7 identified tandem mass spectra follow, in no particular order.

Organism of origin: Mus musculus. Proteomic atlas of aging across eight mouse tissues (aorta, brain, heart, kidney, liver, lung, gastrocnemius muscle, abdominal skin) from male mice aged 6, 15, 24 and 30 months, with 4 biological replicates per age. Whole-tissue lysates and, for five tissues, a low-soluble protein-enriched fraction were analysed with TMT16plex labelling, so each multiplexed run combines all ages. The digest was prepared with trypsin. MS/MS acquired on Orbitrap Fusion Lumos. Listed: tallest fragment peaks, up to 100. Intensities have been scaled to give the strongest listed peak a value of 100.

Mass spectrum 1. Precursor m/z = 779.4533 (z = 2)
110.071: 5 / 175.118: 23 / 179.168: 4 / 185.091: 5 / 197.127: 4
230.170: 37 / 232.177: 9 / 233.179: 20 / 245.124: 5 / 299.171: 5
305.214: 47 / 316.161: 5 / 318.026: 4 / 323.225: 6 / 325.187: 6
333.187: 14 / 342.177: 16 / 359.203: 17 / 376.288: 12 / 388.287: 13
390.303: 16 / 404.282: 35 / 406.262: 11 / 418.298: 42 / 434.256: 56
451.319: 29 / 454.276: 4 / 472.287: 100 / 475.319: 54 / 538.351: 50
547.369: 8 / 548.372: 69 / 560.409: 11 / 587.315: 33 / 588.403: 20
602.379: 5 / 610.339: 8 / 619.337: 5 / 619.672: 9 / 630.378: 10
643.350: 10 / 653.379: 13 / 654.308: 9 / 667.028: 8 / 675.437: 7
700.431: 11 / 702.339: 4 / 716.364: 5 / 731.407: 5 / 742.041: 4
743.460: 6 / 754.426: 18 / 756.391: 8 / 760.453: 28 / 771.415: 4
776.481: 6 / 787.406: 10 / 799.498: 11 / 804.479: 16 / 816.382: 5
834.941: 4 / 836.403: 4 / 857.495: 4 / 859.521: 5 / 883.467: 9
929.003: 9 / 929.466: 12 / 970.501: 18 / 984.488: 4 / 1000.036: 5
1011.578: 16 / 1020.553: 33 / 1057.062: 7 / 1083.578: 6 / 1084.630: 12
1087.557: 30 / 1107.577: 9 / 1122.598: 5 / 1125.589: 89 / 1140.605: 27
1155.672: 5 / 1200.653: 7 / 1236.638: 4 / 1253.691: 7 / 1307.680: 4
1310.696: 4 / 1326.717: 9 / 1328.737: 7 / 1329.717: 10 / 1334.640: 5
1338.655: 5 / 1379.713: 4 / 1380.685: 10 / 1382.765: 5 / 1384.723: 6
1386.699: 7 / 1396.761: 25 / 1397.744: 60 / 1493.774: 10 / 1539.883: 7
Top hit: [+304.2071]-LGLSETDSK[+304.2071]
Confidence: 99%
Peak annotations: b2 = 475.319 | y2 = 538.351 | cleaved tag = 305.214 | b1 = 418.298 | b7 = 1020.553 | y1 = 451.319 | y8 = 1140.605 | b3 = 588.403 | y4 = 754.426 | y6 = 970.501 | a1 = 390.303 | b5 = 804.479 | y3 = 653.379 | a3 = 560.409 | b8 = 1107.577 | y5 = 883.467 | b4 = 675.437 | a5 = 776.481 | y7 = 1083.578 | y8-H2O = 1122.598

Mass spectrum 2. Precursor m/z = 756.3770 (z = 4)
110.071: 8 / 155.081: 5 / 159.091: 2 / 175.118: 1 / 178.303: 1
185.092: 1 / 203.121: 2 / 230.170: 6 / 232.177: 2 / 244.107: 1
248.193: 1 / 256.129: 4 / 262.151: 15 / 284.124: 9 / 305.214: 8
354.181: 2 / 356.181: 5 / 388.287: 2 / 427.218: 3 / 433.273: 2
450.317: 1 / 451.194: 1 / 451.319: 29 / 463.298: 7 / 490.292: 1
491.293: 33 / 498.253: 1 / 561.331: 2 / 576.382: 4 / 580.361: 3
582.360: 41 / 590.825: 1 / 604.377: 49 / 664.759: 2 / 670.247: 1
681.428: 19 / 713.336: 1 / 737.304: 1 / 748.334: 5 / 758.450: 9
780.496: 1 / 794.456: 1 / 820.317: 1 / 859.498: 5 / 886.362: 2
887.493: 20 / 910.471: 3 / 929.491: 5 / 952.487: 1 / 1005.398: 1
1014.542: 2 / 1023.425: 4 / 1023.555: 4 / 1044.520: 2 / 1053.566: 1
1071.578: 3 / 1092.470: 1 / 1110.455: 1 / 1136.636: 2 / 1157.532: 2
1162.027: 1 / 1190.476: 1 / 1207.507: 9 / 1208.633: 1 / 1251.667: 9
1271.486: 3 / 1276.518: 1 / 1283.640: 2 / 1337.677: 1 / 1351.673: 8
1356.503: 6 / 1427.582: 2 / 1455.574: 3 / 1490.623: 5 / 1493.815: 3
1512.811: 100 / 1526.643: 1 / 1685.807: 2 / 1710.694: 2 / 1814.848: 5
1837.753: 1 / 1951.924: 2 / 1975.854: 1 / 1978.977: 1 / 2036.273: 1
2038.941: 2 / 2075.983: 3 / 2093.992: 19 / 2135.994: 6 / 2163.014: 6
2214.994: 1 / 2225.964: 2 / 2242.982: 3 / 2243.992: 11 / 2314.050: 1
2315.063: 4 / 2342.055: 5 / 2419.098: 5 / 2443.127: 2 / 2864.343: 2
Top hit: [+304.2071]-WLPGEPSHENNRQEDC[+45.9877]VVMK[+304.2071]
Confidence: 90%
Peak annotations: b2 = 604.377 | y2 = 582.360 | b1 = 491.293 | y1 = 451.319 | b5 = 887.493 | y3 = 681.428 | b15 = 2093.992 | b4 = 758.450 | int PGE = 284.124 | H immonium = 110.071 | cleaved tag = 305.214 | a1 = 463.298 | y15 = 2135.994 | y18 = 2419.098 | b16^3 = 748.334 | a5 = 859.498 | int PG = 155.081 | b17 = 2342.055 | y5 = 929.491 | y12 = 1814.848 | a2 = 576.382 | a17 iso1 = 2315.063 | b15-H2O = 2075.983 | b7 = 1071.578 | b16 = 2242.982 | y11 = 1685.807 | y14 = 2038.941 | W immonium = 159.091 | y6 = 1044.520 | b16-NH3 = 2225.964 | y13 = 1951.924 | b9 = 1337.677 | b7-H2O = 1053.566 | a17 = 2314.050 | a16 = 2214.994 | int EPSH = 451.194 | b8 = 1208.633 | y4 = 780.496 | b14 = 1978.977 | int PS = 185.092

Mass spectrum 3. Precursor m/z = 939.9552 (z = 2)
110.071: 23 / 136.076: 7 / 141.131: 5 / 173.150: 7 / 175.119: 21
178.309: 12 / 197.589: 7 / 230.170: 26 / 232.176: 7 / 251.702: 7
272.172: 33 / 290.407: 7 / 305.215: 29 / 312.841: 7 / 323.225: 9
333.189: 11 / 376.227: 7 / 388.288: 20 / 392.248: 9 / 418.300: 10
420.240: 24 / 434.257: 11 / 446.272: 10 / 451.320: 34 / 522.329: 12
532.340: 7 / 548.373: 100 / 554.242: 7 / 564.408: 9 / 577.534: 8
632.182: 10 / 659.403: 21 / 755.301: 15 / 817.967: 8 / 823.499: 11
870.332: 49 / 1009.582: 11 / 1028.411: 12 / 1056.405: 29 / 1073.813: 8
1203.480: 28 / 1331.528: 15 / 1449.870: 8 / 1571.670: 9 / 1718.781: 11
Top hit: [+304.2071]-DC[+45.9877]GEDWFQPK[+304.2071]
Confidence: 90%
Peak annotations: y2 = 548.373 | b5 = 870.332 | y1 = 451.320 | cleaved tag = 305.215 | b6 = 1056.405 | b7 = 1203.480 | b1 = 420.240 | y3-NH3 = 659.403 | b8 = 1331.528 | b4 = 755.301 | a6 = 1028.411 | y5 = 1009.582 | y4 = 823.499 | a1 = 392.248

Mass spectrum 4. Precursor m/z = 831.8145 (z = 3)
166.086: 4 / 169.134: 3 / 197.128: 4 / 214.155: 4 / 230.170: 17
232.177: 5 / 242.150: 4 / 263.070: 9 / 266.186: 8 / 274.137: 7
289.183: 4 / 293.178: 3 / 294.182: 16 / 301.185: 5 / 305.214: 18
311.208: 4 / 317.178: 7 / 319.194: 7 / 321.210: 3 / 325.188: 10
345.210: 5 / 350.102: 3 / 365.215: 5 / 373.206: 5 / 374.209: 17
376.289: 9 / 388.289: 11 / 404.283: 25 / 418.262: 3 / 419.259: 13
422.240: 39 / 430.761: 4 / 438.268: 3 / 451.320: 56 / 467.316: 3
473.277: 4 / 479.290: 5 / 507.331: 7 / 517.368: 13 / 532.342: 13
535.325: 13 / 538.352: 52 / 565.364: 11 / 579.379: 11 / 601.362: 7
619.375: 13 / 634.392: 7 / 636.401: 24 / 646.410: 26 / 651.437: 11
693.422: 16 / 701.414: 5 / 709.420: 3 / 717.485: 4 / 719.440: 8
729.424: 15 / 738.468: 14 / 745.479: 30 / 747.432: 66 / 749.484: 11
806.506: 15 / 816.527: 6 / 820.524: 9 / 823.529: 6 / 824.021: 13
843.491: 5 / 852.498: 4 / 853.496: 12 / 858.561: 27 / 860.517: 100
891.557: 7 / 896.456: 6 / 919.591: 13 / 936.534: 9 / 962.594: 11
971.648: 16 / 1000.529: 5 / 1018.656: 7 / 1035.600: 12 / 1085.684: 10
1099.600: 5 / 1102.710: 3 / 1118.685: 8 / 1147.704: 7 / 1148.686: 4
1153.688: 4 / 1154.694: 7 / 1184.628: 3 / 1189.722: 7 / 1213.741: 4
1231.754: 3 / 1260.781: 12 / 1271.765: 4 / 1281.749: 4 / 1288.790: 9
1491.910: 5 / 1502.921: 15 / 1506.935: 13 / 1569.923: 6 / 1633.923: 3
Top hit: [+304.2071]-NLSQLPPVQIVM[+15.9949]DSLSK[+304.2071]
Confidence: 99%
Peak annotations: b5 = 860.517 | b4 = 747.432 | y1 = 451.320 | y2 = 538.352 | int PPVQ = 422.240 | cleaved tag = 305.214 | int PPV = 294.182 | b4-H2O = 729.424 | y4 = 738.468 | b3 = 619.375 | b2 = 532.342 | int PPVQI = 535.325 | b1 = 419.259 | y5 = 853.496 | y7-CH4SO = 1035.600 | y3 = 651.437 | int PVQ = 325.188 | y6-CH4SO = 936.534 | a4 = 719.440 | b3-H2O = 601.362 | int PPVQIV = 634.392 | y12-CH4SO = 1569.923 | y6 = 1000.529 | y7 = 1099.600 | b5-NH3 = 843.491 | b9 = 1281.749 | y8-CH4SO = 1148.686 | b8 = 1153.688 | int PVQI = 438.268 | int M[+15.9949]DS = 350.102 | y12 = 1633.923

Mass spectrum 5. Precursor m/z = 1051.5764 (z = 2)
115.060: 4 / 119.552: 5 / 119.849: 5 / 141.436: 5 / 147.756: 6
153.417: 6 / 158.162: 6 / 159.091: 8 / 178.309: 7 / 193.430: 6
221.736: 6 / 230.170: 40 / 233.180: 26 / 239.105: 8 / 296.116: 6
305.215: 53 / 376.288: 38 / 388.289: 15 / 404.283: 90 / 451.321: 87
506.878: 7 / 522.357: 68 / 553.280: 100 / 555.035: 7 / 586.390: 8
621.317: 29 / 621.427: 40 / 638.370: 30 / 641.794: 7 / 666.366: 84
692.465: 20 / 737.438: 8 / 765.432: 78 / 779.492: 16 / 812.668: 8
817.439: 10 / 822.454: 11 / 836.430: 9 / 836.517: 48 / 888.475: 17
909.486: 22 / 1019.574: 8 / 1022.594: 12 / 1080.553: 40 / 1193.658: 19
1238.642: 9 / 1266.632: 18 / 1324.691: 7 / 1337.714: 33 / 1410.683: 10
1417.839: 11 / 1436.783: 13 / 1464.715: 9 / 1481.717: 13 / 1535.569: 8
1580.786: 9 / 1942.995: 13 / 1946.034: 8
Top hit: [+304.2071]-VC[+45.9877]IVGSGNWGSAVAK[+304.2071]
Confidence: 90%
Peak annotations: b2 = 553.280 | b1 = 404.283 | y1 = 451.321 | b3 = 666.366 | b4 = 765.432 | y2 = 522.357 | cleaved tag = 305.215 | y6 = 836.517 | b8 = 1080.553 | y3 = 621.427 | a1 = 376.288 | y11 = 1337.714 | a3 = 638.370 | b6 = 909.486 | y4 = 692.465 | y9 = 1193.658 | b9 = 1266.632 | y5 = 779.492 | b12 = 1481.717 | y12 = 1436.783 | y7 = 1022.594 | b5 = 822.454 | b11 = 1410.683 | b13 = 1580.786 | a9 = 1238.642 | a4 = 737.438 | W immonium = 159.091

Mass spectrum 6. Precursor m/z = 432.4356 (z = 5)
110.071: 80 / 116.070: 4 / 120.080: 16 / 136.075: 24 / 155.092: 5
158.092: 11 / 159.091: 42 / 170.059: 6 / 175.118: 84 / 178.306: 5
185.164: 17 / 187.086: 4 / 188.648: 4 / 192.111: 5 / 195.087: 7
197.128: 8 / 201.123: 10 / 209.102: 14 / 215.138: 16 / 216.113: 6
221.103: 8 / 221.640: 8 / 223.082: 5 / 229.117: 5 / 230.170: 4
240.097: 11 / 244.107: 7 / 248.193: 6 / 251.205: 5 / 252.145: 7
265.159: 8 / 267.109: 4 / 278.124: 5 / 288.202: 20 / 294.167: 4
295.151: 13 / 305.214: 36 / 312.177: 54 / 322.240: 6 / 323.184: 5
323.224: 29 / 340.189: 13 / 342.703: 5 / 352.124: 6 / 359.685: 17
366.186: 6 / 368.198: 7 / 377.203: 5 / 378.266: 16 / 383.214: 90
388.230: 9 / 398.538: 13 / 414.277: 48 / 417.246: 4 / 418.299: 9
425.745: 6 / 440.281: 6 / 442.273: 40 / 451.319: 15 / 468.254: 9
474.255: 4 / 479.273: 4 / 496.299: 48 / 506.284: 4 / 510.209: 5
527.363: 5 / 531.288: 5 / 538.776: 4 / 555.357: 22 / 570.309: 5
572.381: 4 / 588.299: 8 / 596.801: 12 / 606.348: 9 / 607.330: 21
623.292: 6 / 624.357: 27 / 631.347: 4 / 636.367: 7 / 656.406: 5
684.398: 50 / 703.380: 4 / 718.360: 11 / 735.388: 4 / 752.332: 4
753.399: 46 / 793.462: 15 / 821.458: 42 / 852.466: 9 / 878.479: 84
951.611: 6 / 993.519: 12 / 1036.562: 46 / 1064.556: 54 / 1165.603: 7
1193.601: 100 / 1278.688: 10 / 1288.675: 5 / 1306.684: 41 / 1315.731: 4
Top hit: [+304.2071]-HLEHGWELVEQLAHR
Confidence: 99%
Peak annotations: b7 = 1193.601 | y3 = 383.214 | b5 = 878.479 | y1 = 175.118 | H immonium = 110.071 | b6 = 1064.556 | y2 = 312.177 | b3 = 684.398 | y4 = 496.299 | a1 = 414.277 | y6 = 753.399 | a6 = 1036.562 | b4 = 821.458 | W immonium = 159.091 | b8 = 1306.684 | b1 = 442.273 | cleaved tag = 305.214 | y5 = 624.357 | b2 = 555.357 | y5-NH3 = 607.330 | a4 = 793.462 | int AH = 209.102 | b7^3 = 398.538 | y2-NH3 = 295.151 | y1-NH3 = 158.092 | int VE-CO = 201.123 | a8 = 1278.688 | y7 = 852.466 | b7-H2O^2 = 588.299 | b1^2 = 221.640 | int HG = 195.087 | y6-H2O^2 = 368.198 | a7 = 1165.603 | int GW = 244.107 | y3-NH3 = 366.186 | int GW-CO = 216.113 | int VE = 229.117 | y3^2 = 192.111 | b3^2 = 342.703 | b8-H2O = 1288.675 | int EHGW = 510.209 | y6^2 = 377.203 | a2 = 527.363 | a3 = 656.406 | y6-H2O = 735.388 | y4-NH3 = 479.273 | y2-H2O = 294.167 | b9^2 = 703.380 | int EH = 267.109

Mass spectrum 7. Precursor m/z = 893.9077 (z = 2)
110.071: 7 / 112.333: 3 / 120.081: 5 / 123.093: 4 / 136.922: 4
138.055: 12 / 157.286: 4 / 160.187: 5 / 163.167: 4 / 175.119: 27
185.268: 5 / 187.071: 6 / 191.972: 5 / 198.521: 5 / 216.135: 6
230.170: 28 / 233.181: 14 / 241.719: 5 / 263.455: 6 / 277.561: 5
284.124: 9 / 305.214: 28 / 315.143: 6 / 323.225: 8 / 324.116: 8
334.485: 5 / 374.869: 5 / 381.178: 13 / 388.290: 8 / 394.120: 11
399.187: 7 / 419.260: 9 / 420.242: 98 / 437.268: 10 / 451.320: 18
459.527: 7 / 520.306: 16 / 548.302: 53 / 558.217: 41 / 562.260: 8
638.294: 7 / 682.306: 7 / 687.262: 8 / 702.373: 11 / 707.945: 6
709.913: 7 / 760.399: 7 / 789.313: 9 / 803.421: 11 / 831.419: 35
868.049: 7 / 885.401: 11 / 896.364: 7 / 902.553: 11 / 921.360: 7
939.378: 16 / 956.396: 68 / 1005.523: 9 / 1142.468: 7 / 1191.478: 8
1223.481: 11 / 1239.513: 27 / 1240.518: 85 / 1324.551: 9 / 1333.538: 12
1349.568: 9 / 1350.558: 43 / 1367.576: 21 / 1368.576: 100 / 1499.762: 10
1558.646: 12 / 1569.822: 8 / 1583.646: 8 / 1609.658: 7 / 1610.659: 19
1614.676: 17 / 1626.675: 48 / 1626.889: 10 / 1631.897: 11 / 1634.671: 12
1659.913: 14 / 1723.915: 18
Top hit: [+304.2071]-DQPGEPATEFSC[+45.9877]R
Confidence: 90%
Peak annotations: b1 = 420.242 | y8 = 956.396 | b2 = 548.302 | y12-NH3 = 1350.558 | y4 = 558.217 | b5 = 831.419 | cleaved tag = 305.214 | y11 = 1239.513 | y1 = 175.119 | y12 = 1367.576 | a2 = 520.306 | y8-NH3 = 939.378 | int PGEP = 381.178 | precursor-NH3^2 = 885.401 | a5 = 803.421 | y3-NH3 = 394.120 | b4 = 702.373 | y12-H2O = 1349.568 | int PGE = 284.124 | y2 = 324.116 | y5 = 687.262 | y10 = 1142.468 | int EPAT = 399.187 | F immonium = 120.081